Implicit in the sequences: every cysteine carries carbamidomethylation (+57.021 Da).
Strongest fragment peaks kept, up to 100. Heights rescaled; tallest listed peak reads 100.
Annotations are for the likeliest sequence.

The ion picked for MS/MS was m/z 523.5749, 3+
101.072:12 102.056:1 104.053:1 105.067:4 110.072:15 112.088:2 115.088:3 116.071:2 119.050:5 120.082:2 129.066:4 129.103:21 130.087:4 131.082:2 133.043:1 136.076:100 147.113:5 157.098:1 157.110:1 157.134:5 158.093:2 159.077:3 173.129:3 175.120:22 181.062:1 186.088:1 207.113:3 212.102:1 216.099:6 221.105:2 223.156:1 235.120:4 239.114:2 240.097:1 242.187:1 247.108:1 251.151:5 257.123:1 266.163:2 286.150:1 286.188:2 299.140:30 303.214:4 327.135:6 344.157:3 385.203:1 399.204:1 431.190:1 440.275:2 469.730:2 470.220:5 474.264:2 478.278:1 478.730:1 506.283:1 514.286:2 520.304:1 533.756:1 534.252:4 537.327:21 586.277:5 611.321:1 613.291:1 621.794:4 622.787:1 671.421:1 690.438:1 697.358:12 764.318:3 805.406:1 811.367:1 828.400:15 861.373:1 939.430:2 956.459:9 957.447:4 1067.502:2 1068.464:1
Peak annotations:
- y1, 175.12
- y2, 303.21
- y3, 440.28
- y4, 537.33
- y5, 697.36
- y6, 828.40
- y7, 956.46
- y7++, 478.73
- y9++, 586.28
- y10++, 621.79
- b2, 327.14
- y1-H2O, 157.11
- y1-NH3, 158.09
- y2-NH3, 286.19
- y4-NH3, 520.30
- y6-NH3, 811.37
- y7-NH3, 939.43
- y7-NH3++, 470.22
- y8-NH3, 1067.50
- y8-NH3++, 534.25
- y10-NH3++, 613.29
- a2, 299.14
- internal AS-CO, 131.08
- internal AS, 159.08
- internal SQ, 216.10
- internal PH, 235.12
- internal QQ, 257.12
- internal HK, 266.16
- internal SQQ, 344.16
- Imm-Q, 101.07
- Imm-M, 104.05
- Imm-H, 110.07
- Imm-R-NH3, 112.09
- Imm-C(cam), 133.04
- Imm-Y, 136.08
What it could be:
1. YYASQQMCPHKR - very strong
Modified residues: only the fixed ones; Molecular formula: C67H101N21O19S2; Theoretical neutral mass: 1567.7024 Da; Backbone bonds with an ion: 9 of 11; Source protein: Nitrite reductase [NAD(P)H] (nit-6, P38681); Position in protein: 974-985; Order taken from the database: S4-Q5

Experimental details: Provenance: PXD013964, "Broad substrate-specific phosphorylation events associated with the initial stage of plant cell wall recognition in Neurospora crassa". The sample comes from Neurospora crassa. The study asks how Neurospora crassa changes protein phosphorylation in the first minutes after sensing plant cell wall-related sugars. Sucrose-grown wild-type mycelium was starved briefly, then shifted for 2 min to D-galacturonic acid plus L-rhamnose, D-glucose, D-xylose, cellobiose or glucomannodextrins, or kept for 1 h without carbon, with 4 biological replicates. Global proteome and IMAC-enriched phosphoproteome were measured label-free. Sample conditions: strain: FGSC 2489; genotype: wild type; medium: Vogel's salts, pre-grown on 2% sucrose; treatment: D-xylose; dose: 2 mM; time: 2 minute. Proteolytic enzyme: trypsin. Note that the instrument was Q Exactive.